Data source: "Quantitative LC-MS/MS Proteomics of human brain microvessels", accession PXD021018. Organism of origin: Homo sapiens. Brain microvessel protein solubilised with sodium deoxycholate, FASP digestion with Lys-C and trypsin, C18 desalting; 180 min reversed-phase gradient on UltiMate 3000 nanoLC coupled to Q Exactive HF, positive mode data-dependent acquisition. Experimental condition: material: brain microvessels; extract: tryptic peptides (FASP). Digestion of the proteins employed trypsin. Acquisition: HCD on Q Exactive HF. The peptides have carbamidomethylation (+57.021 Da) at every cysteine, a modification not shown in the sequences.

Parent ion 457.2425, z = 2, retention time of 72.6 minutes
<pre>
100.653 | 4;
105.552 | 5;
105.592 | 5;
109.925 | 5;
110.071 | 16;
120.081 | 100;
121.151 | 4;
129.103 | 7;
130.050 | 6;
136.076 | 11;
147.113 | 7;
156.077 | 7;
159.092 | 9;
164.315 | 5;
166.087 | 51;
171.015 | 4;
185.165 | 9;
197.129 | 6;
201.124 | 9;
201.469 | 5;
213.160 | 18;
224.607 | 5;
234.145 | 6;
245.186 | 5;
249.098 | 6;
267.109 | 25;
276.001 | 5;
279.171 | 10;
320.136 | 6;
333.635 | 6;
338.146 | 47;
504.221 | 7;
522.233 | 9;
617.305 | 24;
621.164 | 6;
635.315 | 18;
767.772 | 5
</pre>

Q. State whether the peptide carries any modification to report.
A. None to report.

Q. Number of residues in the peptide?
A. Its length is 8 residues.

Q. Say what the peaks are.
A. 166.09 y1 +F, 279.17 y2 +I, 267.11 b2 +EH, 338.15 b3 +A, 522.23 b5 +PS, 635.32 b6 +I, 249.10 b2-H2O, 320.14 b3-H2O, 504.22 b5-H2O, 617.31 b6-H2O, 201.12 internal SI, 110.07 immonium H, 120.08 immonium F

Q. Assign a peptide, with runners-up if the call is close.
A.
1) EHAPSIIF [firm, 99%]